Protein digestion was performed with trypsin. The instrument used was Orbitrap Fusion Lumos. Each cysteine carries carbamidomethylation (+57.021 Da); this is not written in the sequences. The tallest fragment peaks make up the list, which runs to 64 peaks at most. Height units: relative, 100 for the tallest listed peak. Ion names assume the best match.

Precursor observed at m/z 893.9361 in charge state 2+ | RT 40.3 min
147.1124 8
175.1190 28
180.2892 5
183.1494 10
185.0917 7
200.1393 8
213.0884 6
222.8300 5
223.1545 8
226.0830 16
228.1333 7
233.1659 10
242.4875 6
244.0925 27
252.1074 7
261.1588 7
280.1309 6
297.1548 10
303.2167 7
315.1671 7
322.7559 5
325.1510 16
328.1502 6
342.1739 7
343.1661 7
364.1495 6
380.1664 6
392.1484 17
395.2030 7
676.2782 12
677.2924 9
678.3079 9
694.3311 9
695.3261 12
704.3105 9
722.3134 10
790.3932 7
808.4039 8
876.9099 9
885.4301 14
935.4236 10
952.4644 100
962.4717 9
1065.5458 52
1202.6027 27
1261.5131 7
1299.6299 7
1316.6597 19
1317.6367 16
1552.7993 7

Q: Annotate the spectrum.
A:
mz,ion
175.1190,y1+
200.1393,int VQ-CO
226.0830,b2-H2O+
228.1333,int VQ
244.0925,b2+
252.1074,int NH
315.1671,a3+
325.1510,b3-H2O+
342.1739,int NVQ
343.1661,b3+
380.1664,int QNH
395.2030,y3+
678.3079,y5-NH3+
694.3311,a6+
695.3261,y5+
704.3105,b6-H2O+
722.3134,b6+
808.4039,y6+
885.4301,p-NH3++
935.4236,y8-NH3+
952.4644,y8+
1065.5458,y9+
1202.6027,y10+
1299.6299,y11-NH3+
1316.6597,y11+

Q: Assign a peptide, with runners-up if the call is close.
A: ENVQNHIGSLNWGYR
ID confidence: 99%

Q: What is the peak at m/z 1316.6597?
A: That's y11+ at m/z 1316.6597, in other words the last 11 residues (NHIGSLNWGYR), charge 1+.

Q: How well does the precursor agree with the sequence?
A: The m/z should be 893.9346 in theory, so the error is +1.7 ppm.